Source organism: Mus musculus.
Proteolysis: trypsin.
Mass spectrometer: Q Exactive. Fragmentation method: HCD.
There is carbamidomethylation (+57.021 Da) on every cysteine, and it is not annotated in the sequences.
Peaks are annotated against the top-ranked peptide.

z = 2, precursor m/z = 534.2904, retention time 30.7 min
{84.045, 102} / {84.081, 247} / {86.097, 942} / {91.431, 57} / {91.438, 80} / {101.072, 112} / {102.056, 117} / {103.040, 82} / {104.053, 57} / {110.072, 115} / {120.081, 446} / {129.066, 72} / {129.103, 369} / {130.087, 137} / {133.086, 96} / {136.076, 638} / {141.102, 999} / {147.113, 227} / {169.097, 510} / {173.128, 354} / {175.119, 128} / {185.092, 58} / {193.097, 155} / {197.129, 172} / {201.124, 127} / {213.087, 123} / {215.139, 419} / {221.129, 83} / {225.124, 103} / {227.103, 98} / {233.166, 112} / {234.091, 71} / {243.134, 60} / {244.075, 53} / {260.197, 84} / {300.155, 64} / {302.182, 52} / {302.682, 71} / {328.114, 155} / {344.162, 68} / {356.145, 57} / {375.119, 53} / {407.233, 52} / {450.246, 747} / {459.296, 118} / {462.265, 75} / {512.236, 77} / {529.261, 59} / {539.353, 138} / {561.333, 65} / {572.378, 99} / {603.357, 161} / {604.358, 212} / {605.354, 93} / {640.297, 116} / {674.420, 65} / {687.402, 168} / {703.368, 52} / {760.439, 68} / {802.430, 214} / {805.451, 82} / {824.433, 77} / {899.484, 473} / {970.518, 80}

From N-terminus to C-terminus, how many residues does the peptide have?
Length: 10 residues.

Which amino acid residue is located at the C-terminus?
That is lysine (K).

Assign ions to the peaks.
147.113: y1; 260.197: y2; 459.296: y4; 572.378: y5; 687.402: y6; 802.430: y7; 899.484: y8; 450.246: y8^2; 970.518: y9; 169.097: b2; 129.103: y1-18; 130.087: y1-17; 141.102: a2; 185.092: internal-PD-28; 213.087: internal-PD; 300.155: internal-DLA; 328.114: internal-PDD; 512.236: internal-PDDLA; 640.297: internal-PDDLAQ; 84.045: imm. Q-17; 84.081: imm. K-17; 86.097: imm. L/I; 101.072: imm. Q

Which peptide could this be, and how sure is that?
PAPDDLAQLK (99%)

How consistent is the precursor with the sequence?
Calculated m/z 534.2902 implies an error of +0.3 ppm.

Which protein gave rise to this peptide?
Protein LYRIC (Mtdh, Q80WJ7), residues 97 to 106.

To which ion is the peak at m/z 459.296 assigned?
m/z 459.296 is labelled y4, which refers to the last 4 residues (AQLK), charge 1+.

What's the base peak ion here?
Assignment for m/z 141.102: a2, i.e. the first 2 residues (PA), charge 1+, minus CO.